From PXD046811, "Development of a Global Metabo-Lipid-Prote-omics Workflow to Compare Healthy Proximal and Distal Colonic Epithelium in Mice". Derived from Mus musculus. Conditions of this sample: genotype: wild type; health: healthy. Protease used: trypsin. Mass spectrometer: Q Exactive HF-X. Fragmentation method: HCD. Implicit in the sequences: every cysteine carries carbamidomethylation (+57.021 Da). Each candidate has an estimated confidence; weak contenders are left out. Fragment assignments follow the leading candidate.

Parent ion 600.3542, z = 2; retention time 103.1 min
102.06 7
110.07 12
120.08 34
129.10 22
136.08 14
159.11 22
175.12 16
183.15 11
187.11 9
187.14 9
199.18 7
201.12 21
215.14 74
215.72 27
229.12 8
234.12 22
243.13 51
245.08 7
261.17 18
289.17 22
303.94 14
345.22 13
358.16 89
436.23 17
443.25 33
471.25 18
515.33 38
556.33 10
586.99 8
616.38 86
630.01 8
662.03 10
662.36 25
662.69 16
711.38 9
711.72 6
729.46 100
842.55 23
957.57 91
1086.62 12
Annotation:
imm. E	102.06
y(1)	175.12
int(DI-CO)	201.12
a(2)	215.14
int(DI)	229.12
b(2)	243.13
int(ED)	245.08
y(3)	345.22
b(3)	358.16
b(4)	471.25
y(5)	515.33
y(6)	616.38
y(7)	729.46
y(8)	842.55
y(9)	957.57
y(10)	1086.62
Proposed peptide: LEDILTGLGLR (very strong, 99%)
Calculated mass: 1198.6921 Da
Mass error: +1.4 ppm
Matched intensity: 63%
Backbone bonds with an ion: 8 of 10
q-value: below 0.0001
Protein: Haloacid dehalogenase-like hydrolase domain-containing protein 3 (Hdhd3, Q9CYW4)
Order taken from the database: G7-L8, G9-L10